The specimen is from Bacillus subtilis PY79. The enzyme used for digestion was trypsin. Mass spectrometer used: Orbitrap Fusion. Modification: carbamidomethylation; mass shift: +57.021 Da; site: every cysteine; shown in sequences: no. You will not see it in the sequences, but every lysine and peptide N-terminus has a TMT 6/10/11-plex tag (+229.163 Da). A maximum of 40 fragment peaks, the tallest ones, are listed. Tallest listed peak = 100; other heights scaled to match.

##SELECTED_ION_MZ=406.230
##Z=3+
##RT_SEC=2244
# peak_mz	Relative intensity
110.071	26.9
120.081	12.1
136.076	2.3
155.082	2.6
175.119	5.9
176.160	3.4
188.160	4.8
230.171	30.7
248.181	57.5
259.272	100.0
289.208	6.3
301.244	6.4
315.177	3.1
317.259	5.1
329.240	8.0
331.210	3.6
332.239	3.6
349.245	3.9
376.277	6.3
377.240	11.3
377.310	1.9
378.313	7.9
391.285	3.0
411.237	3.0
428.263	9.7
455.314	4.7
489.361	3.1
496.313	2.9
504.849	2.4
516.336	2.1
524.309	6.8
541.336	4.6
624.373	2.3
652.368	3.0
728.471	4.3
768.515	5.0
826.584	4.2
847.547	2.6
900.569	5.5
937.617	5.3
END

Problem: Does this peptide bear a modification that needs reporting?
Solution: The answer is no.

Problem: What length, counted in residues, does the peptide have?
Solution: 8 residues long.

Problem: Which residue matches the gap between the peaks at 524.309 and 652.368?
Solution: The gap amounts to 128.059; the matching residue is glutamine (Q) at residue mass 128.059.

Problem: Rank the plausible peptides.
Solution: FFQHPGVR (prob. 99%)

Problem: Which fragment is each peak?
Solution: 110.071 -> imm. H; 120.081 -> imm. F; 175.119 -> y1; 230.171 -> intact tag; 331.210 -> y3; 349.245 -> a1; 377.240 -> b1; 411.237 -> y4-17; 428.263 -> y4; 496.313 -> a2; 524.309 -> b2; 624.373 -> a3; 652.368 -> b3

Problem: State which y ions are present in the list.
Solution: y1, y3 and y4.

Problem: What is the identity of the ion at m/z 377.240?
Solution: m/z 377.240: b1, the first residue (F), charge 1+.

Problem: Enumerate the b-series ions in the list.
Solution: b1, b2 and b3.